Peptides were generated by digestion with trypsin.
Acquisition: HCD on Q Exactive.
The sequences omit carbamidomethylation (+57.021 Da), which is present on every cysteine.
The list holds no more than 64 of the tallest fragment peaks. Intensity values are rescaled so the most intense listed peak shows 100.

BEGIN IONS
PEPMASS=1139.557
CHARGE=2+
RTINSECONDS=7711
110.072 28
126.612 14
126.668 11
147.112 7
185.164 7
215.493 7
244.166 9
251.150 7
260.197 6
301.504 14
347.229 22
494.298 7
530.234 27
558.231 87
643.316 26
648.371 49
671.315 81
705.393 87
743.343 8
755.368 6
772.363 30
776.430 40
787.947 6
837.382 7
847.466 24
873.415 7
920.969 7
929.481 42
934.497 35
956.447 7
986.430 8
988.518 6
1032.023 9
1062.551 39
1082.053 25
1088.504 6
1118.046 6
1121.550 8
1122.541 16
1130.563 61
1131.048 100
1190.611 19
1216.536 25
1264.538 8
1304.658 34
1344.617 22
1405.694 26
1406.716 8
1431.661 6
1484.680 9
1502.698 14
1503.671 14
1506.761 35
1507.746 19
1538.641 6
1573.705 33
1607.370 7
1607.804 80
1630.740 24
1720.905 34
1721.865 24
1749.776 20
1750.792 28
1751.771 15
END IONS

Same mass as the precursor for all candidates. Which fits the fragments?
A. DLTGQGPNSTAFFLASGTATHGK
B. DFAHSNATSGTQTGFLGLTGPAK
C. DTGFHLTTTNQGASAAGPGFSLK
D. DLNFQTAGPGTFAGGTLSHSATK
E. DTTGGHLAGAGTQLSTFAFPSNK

Option C, DTGFHLTTTNQGASAAGPGFSLK. The number of matched b and y ions is 2 for A, 4 for B, 28 for C, 2 for D and 2 for E.

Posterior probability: 99%
Fragment matches: 110.072 (imm H) | 147.112 (y1) | 251.150 (internal-HL) | 260.197 (y2) | 347.229 (y3) | 494.298 (y4) | 530.234 (a5) | 558.231 (b5) | 643.316 (a6) | 648.371 (y6) | 671.315 (b6) | 705.393 (y7) | 743.343 (b15-NH3 2+) | 772.363 (b7) | 776.430 (y8) | 847.466 (y9) | 873.415 (b8) | 920.969 (y19-NH3 2+) | 929.481 (y19 2+) | 934.497 (y10) | 956.447 (b9-H2O) | 988.518 (y11-NH3) | 1062.551 (y12) | 1082.053 (y22 2+) | 1088.504 (b10) | 1130.563 (p-H2O 2+) | 1131.048 (p-NH3 2+) | 1190.611 (y13) | 1304.658 (y14) | 1344.617 (b13) | 1405.694 (y15) | 1431.661 (b14) | 1484.680 (b15-H2O) | 1502.698 (b15) | 1506.761 (y16) | 1573.705 (b16) | 1607.804 (y17) | 1630.740 (b17) | 1720.905 (y18)